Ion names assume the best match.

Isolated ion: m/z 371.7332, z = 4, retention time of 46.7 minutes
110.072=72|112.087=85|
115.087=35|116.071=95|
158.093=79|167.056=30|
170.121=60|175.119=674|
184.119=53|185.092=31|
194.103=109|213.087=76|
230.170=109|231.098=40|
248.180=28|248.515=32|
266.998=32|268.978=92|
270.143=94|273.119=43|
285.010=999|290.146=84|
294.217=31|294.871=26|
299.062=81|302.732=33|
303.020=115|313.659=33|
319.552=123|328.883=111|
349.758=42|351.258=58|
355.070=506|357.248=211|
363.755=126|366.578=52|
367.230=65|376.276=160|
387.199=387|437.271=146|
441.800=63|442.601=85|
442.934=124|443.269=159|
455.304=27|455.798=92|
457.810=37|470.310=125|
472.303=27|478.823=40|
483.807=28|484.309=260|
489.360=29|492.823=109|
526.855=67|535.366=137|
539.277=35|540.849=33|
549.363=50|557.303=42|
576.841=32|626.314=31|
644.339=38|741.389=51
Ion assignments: 175.119 = y1; 290.146 = y2; 387.199 = y3; 194.103 = y3 2+; 557.303 = y5; 644.339 = y6; 741.389 = y7; 294.217 = b1 2+; 248.515 = b2 3+; 492.823 = b5 2+; 328.883 = b5 3+; 549.363 = b6 2+; 366.578 = b6 3+; 437.271 = b8 3+; 158.093 = y1-NH3; 273.119 = y2-NH3; 363.755 = b2-NH3 2+; 455.304 = b4-H2O 2+; 455.798 = b4-NH3 2+; 484.309 = b5-NH3 2+; 540.849 = b6-NH3 2+; 367.230 = parent-H2O 4+; 112.087 = Imm-R-NH3; 230.170 = intact tag
Ranked matches:
* (+229.16)-K(+229.16)RPSGIPDR [near certain]
Modifications: a TMT 6/10/11-plex tag on the N-terminus and a TMT 6/10/11-plex tag on K1 | Elemental formula: C59[13C]8H116N18[15N]2O17 | Calculated mass: 1482.9036 Da | Bonds covered: 8 of 8 | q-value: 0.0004 | Observed mass: 1482.904 Da | Order not fixed by the main ion series: none

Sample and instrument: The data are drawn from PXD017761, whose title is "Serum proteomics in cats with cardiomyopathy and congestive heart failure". This sample is of Felis catus origin. The study looks for serum protein biomarkers of feline primary cardiomyopathy with congestive heart failure. Serum from cats with cardiomyopathy and congestive heart failure, cats with asymptomatic cardiomyopathy and healthy cats was compared by TMT-based quantitative proteomics. Each run is a TMT sixplex pool of five samples plus a pooled internal standard. The sample: material: serum. The protease used was trypsin. Instrument: Q Exactive.